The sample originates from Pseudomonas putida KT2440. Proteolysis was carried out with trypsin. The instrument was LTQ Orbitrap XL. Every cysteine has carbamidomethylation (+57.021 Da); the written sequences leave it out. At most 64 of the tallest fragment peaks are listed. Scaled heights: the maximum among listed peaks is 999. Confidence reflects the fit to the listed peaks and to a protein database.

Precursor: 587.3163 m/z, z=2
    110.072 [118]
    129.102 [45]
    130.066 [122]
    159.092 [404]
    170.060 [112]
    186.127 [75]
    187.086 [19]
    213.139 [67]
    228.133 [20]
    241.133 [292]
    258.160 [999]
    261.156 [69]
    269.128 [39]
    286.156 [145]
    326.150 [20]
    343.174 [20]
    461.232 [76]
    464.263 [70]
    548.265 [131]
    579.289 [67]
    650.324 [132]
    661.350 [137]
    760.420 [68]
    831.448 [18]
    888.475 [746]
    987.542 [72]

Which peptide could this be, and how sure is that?
- WVGAVLSAENK (0.99)

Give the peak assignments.
129.102	y1-H2O
159.092	Imm-W
228.133	internal-VGA
258.160	a2
261.156	y2
286.156	b2
343.174	b3
461.232	y4
548.265	y5
661.350	y6
760.420	y7
831.448	y8
888.475	y9
987.542	y10

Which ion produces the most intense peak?
Assignment for m/z 258.160: a2, i.e. the first 2 residues (WV), charge 1+, minus CO.

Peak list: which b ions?
b2 and b3.

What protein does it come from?
dTDP-4-dehydrorhamnose 3,5-epimerase (rfbC, Q88LZ4), residues 98 to 108.